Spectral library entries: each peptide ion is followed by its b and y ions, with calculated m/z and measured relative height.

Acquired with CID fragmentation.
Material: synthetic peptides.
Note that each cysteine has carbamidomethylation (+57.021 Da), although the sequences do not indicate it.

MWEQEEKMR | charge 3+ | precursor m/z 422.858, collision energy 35
[
[961.408:1] "b7+";
[949.441:1] "y7+";
[833.313:1] "b6+";
[820.398:1] "y6+";
[704.271:1] "b5+";
[692.340:1] "y5+";
[575.228:1] "b4+";
[568.264:100] "y8++";
[563.297:1] "y4+";
[546.728:1] "b8++";
[481.208:1] "b7++";
[475.224:27] "y7++";
[447.170:1] "b3+";
[434.254:1] "y3+";
[410.703:3] "y6++";
[346.673:1] "y5++";
[318.127:7] "b2+";
[306.159:1] "y2+";
[282.152:2] "y4++";
[217.631:1] "y3++";
[175.119:1] "y1+";
[153.583:1] "y2++"
]

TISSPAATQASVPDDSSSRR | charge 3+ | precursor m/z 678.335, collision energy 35
[
[1615.745:1] "b17+";
[1441.681:1] "b15+";
[1326.654:1] "b14+";
[1211.627:1] "b13+";
[1176.560:1] "y11+";
[1114.574:1] "b12+";
[1105.523:1] "y10+";
[1015.505:1] "b11+";
[966.474:1] "y19++";
[929.943:1] "b19++";
[928.473:1] "b10+";
[919.423:1] "y8+";
[909.932:100] "y18++";
[866.416:7] "y17++";
[857.436:1] "b9+";
[822.900:21] "y16++";
[774.374:2] "y15++";
[738.856:1] "y14++";
[729.378:1] "b8+";
[707.343:1] "y6+";
[703.337:1] "y13++";
[628.330:1] "b7+";
[592.316:1] "y5+";
[588.784:1] "y11++";
[557.293:1] "b6+";
[553.265:1] "y10++";
[509.749:1] "y9++";
[505.284:1] "y4+";
[486.256:1] "b5+";
[460.215:1] "y8++";
[418.252:1] "y3+";
[411.689:1] "y7++";
[389.203:1] "b4+";
[354.175:1] "y6++";
[331.220:1] "y2+";
[302.171:1] "b3+";
[296.662:1] "y5++";
[253.146:1] "y4++";
[215.139:3] "b2+"
]

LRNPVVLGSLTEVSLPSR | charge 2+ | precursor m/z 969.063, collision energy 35
[
[1763.006:17] "b17+";
[1675.974:1] "b16+";
[1667.933:65] "y16+";
[1578.921:55] "b15+";
[1553.890:100] "y15+";
[1465.837:16] "b14+";
[1456.837:7] "y14+";
[1378.805:20] "b13+";
[1357.769:40] "y13+";
[1279.737:91] "b12+";
[1258.700:79] "y12+";
[1150.694:9] "b11+";
[1145.616:96] "y11+";
[1088.595:23] "y10+";
[1049.647:11] "b10+";
[1001.563:17] "y9+";
[912.521:12] "y17++";
[888.479:23] "y8+";
[849.531:11] "b8+";
[838.491:4] "b16++";
[834.470:6] "y16++";
[792.509:21] "b7+";
[787.431:13] "y7+";
[777.448:5] "y15++";
[733.422:5] "b14++";
[679.425:22] "b6+";
[679.388:22] "y13++";
[658.388:89] "y6+";
[640.372:8] "b12++";
[629.854:2] "y12++";
[580.357:10] "b5+";
[575.851:2] "b11++";
[573.312:1] "y11++";
[559.320:16] "y5+";
[544.801:1] "y10++";
[525.327:2] "b10++";
[501.285:1] "y9++";
[481.288:2] "b4+";
[472.288:12] "y4+";
[384.235:19] "b3+";
[359.204:16] "y3+";
[270.192:1] "b2+"
]

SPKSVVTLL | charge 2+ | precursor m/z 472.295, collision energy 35
[
[856.550:1] "y8+";
[812.488:44] "b8+";
[759.497:1] "y7+";
[699.404:57] "b7+";
[631.403:1] "y6+";
[598.356:29] "b6+";
[544.370:1] "y5+";
[499.287:4] "b5+";
[445.302:5] "y4+";
[428.779:1] "y8++";
[406.747:100] "b8++";
[400.219:1] "b4+";
[380.252:1] "y7++";
[350.205:9] "b7++";
[346.234:12] "y3+";
[313.187:3] "b3+";
[299.682:1] "b6++";
[250.147:1] "b5++";
[245.186:18] "y2+";
[185.092:1] "b2+";
[132.102:1] "y1+"
]

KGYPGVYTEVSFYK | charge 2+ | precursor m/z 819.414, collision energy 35
[
[1509.726:20] "y13+";
[1491.715:16] "b13+";
[1452.705:4] "y12+";
[1328.652:26] "b12+";
[1289.641:100] "y11+";
[1192.589:14] "y10+";
[1181.584:10] "b11+";
[1135.567:5] "y9+";
[1094.552:15] "b10+";
[1036.499:40] "y8+";
[995.483:13] "b9+";
[873.435:15] "y7+";
[866.441:3] "b8+";
[772.388:5] "y6+";
[765.393:12] "b7+";
[755.367:11] "y13++";
[746.361:9] "b13++";
[726.856:24] "y12++";
[664.830:2] "b12++";
[645.324:22] "y11++";
[643.345:17] "y5+";
[602.330:16] "b6+";
[596.798:1] "y10++";
[591.295:2] "b11++";
[547.779:1] "b10++";
[544.277:16] "y4+";
[518.753:1] "y8++";
[503.261:1] "b5+";
[498.245:1] "b9++";
[457.245:7] "y3+";
[446.240:2] "b4+";
[437.221:1] "y7++";
[383.200:1] "b7++";
[349.187:15] "b3+";
[310.176:11] "y2+"
]

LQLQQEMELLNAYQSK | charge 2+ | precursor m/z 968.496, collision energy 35
[
[1789.879:2] "b15+";
[1702.847:8] "b14+";
[1694.842:11] "y14+";
[1581.758:11] "y13+";
[1574.788:11] "b13+";
[1453.699:27] "y12+";
[1411.725:21] "b12+";
[1340.688:10] "b11+";
[1325.641:30] "y11+";
[1226.645:39] "b10+";
[1196.598:35] "y10+";
[1113.561:31] "b9+";
[1065.557:37] "y9+";
[1000.477:14] "b8+";
[936.515:58] "y8+";
[871.434:11] "b7+";
[847.925:25] "y14++";
[823.431:57] "y7+";
[791.383:7] "y13++";
[740.394:11] "b6+";
[727.353:3] "y12++";
[710.347:100] "y6+";
[663.324:1] "y11++";
[611.351:10] "b5+";
[596.304:28] "y5+";
[533.282:1] "y9++";
[525.267:33] "y4+";
[483.293:8] "b4+";
[362.203:11] "y3+";
[355.234:6] "b3+"
]

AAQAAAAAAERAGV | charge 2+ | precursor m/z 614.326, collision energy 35
[
[1156.607:1] "y13+";
[1110.565:4] "b13+";
[1085.570:1] "y12+";
[1053.544:19] "b12+";
[982.506:39] "b11+";
[957.511:4] "y11+";
[886.474:7] "y10+";
[826.405:21] "b10+";
[815.437:21] "y9+";
[744.400:26] "y8+";
[697.363:28] "b9+";
[673.363:34] "y7+";
[626.326:25] "b8+";
[602.326:29] "y6+";
[578.807:1] "y13++";
[555.786:100] "b13++";
[543.289:5] "y12++";
[531.289:31] "y5+";
[527.275:48] "b12++";
[491.757:67] "b11++";
[484.251:16] "b6+";
[479.259:1] "y11++";
[443.741:1] "y10++";
[413.214:9] "b5+";
[408.222:1] "y9++";
[402.246:23] "y4+";
[342.177:4] "b4+";
[337.185:1] "y7++";
[271.140:3] "b3+";
[246.145:9] "y3+";
[175.108:1] "y2+"
]